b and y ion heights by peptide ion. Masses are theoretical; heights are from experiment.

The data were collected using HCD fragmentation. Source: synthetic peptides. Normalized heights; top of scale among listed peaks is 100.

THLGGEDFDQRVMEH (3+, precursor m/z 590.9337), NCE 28
156.077	76	y1
239.114	65	b2
285.119	6	y2
352.198	27	b3
400.198	31	y6++
531.245	14	y8++
588.759	5	y9++
681.791	9	y11++
710.302	63	y12++
710.310	63	b7
743.841	8	b13++
766.844	100	y13++
799.388	9	y6
808.362	20	b14++
972.406	8	b9
1061.483	4	y8

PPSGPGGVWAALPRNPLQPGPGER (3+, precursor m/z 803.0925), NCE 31
175.119	20	y1
195.113	9	b2
258.132	2	y5++
282.145	13	b3
306.659	3	y6++
339.166	18	b4
458.236	4	y4
493.241	4	b6
515.257	2	y5
550.262	3	b7
612.310	28	y6
649.330	6	b8
659.355	21	y12++
672.365	8	b14++
715.897	11	y13++
729.386	10	b15++
740.369	6	y7
751.415	22	y14++
786.934	31	y15++
834.454	5	b17++
835.410	5	b9
879.974	69	y16++
898.484	19	b18++
906.447	4	b10
929.508	14	y17++
950.505	17	y9
958.018	20	y18++
975.521	6	b20++
977.484	13	b11
986.529	18	y19++
1035.056	56	y20++
1063.566	58	y21++
1064.548	51	y10
1090.568	10	b12
1107.082	100	y22++
1117.079	6	b23++
1155.609	79	y23++
1317.702	3	y12

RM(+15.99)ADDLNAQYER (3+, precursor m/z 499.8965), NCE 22
175.119	9	y1
234.116	3	y3++
245.608	1	b4++
298.145	8	y4++
303.121	9	b5++
304.162	15	y2
333.664	17	y5++
359.663	16	b6++
375.181	3	b3
390.685	15	y6++
416.685	39	b7++
447.227	2	y7++
452.203	56	b8++
467.225	100	y3
490.208	7	b4
516.232	3	b9++
595.283	60	y4
597.764	2	b10++
597.773	2	y10++
605.235	96	b5
662.285	1	b11++
666.321	52	y5
718.319	55	b6
780.363	29	y6
832.362	25	b7
903.399	8	b8
1031.458	2	b9

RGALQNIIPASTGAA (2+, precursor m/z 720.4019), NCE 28
161.092	3	y2
218.114	3	y3
319.161	4	y4
377.222	6	b7++
398.251	1	b4
406.193	4	y5
433.764	7	b8++
477.230	1	y6
482.290	3	b9++
517.809	3	b10++
526.310	1	b5
561.325	2	b11++
574.283	47	y7
640.353	4	b6
640.359	4	b13++
675.878	2	b14++
687.367	6	y8
753.437	14	b7
866.521	100	b8
1034.611	9	b10
1121.643	7	b11
1222.690	4	b12
1279.712	2	b13

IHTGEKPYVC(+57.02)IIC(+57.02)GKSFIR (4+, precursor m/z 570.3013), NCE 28
175.119	4	y1
251.150	36	b2
352.198	4	b3
434.229	4	y7++
435.271	2	y3
463.740	2	b8++
490.771	2	y8++
513.274	3	b9++
522.303	11	y4
538.283	18	y13+++
547.313	3	y9++
580.981	3	y14+++
593.290	4	b10++
627.328	16	y10++
643.002	13	y16+++
649.832	3	b11++
664.334	2	b17+++
666.357	3	b6
676.685	100	y17+++
676.862	11	y11++
706.374	3	b12++
707.420	7	y6
722.371	7	y18+++
758.394	5	y12++
806.921	21	y13++
867.451	10	y7
980.535	6	y8
1093.619	2	y9
1253.649	2	y10

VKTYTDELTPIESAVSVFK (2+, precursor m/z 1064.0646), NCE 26
147.113	2	y1
228.171	17	b2
294.181	17	y2
329.218	7	b3
393.250	5	y3
480.282	21	y4
492.282	10	b4
579.350	3	y5
593.329	6	b5
708.356	20	b6
737.419	12	y7
837.399	16	b7
866.462	7	y8
917.478	2	b17++
950.483	48	b8
991.012	3	b18++
1014.530	8	y18++
1051.531	63	b9
1076.599	100	y10
1177.646	54	y11
1261.667	3	b11
1290.730	17	y12
1390.710	5	b12
1419.773	12	y13
1534.800	9	y14
1635.848	6	y15

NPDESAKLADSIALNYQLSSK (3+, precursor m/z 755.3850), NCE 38
147.113	44	y1
212.103	40	b2
234.145	51	y2
321.177	98	y3
327.130	12	b3
434.261	86	y4
456.173	17	b4
463.733	5	b9++
543.205	6	b5
562.320	39	y5
564.762	5	b11++
614.242	20	b6
725.383	65	y6
742.337	6	b7
839.426	100	y7
855.421	13	b8
926.458	17	b9
952.510	55	y8
1023.547	74	y9
1041.485	12	b10
1128.517	12	b11
1338.690	4	y12
1409.727	4	y13

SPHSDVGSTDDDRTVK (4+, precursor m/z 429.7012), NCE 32
147.113	81	y1
185.092	16	b2
246.181	10	y2
252.169	10	y4++
262.609	48	b5++
309.682	47	y5++
322.151	24	b3
340.654	2	b7++
347.229	3	y3
367.196	42	y6++
409.183	7	b4
424.709	61	y7++
475.233	99	y8++
503.330	38	y4
511.238	4	y14+++
518.749	64	y9++
524.210	100	b5
547.260	96	y10++
596.794	7	y11++
618.357	48	y5
623.278	14	b6
680.300	15	b7
697.823	3	y13++
733.384	49	y6
767.332	2	b8
785.342	7	b15++
848.411	67	y7
949.458	21	y8

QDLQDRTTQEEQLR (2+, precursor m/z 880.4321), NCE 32
175.119	14	y1
244.093	5	b2
288.203	3	y2
357.177	4	b3
416.262	9	y3
545.304	10	y4
580.805	46	y9++
600.262	1	b5
638.318	1	y10++
672.805	1	b11++
674.347	3	y5
756.363	1	b6
758.889	100	y12++
802.405	2	y6
816.403	4	y13++
903.453	7	y7
1004.501	9	y8
1086.517	1	b9
1215.560	6	b10
1344.603	5	b11
1585.745	2	b13

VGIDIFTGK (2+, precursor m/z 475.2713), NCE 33
147.113	5	y1
157.097	18	b2
204.134	18	y2
270.181	3	b3
305.182	44	y3
385.208	8	b4
397.226	2	y7++
452.250	45	y4
565.334	31	y5
680.361	76	y6
793.445	25	y7
850.467	100	y8

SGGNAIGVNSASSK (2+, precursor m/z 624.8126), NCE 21
145.061	2	b2
147.113	4	y1
234.145	2	y2
316.125	10	b4
321.177	6	y3
387.162	31	b5
479.246	3	y5
500.246	33	b6
524.275	3	y11++
552.786	4	y12++
557.268	3	b7
593.289	21	y6
656.336	5	b8
692.357	9	y7
749.379	100	y8
862.463	43	y9
933.500	8	y10

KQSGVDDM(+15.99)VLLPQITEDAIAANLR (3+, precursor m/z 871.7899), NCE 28
175.119	29	y1
288.203	7	y2
402.246	12	y3
473.283	26	y4
488.724	15	b9++
544.320	52	y5
545.266	9	b10++
650.334	8	b12++
657.404	20	y6
706.381	100	y13++
714.364	10	b13++
728.441	24	y7
762.923	15	y14++
770.906	9	b14++
843.468	48	y8
877.372	15	b8
972.511	34	y9
976.440	38	b9
1073.559	68	y10
1089.525	52	b10
1186.643	41	y11
1202.609	96	b11
1411.754	41	y13

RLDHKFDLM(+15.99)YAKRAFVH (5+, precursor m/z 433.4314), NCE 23
156.077	16	y1
255.145	1	y2
261.643	8	b4++
270.192	1	b2
304.828	2	b7+++
325.690	27	b5++
331.187	3	y8+++
342.522	2	b8+++
379.227	8	y6++
380.199	6	y9+++
385.219	100	b3
391.534	5	b9+++
399.224	3	b6++
414.746	18	y7++
417.894	18	y10+++
456.236	4	y11+++
456.738	16	b7++
496.277	49	y8++
505.259	34	y12+++
513.280	13	b8++
522.278	11	b4
547.957	13	y13+++
569.795	9	y9++
586.798	4	b9++
626.337	4	y10++
668.329	1	b10++
683.850	3	y11++
757.385	1	y12++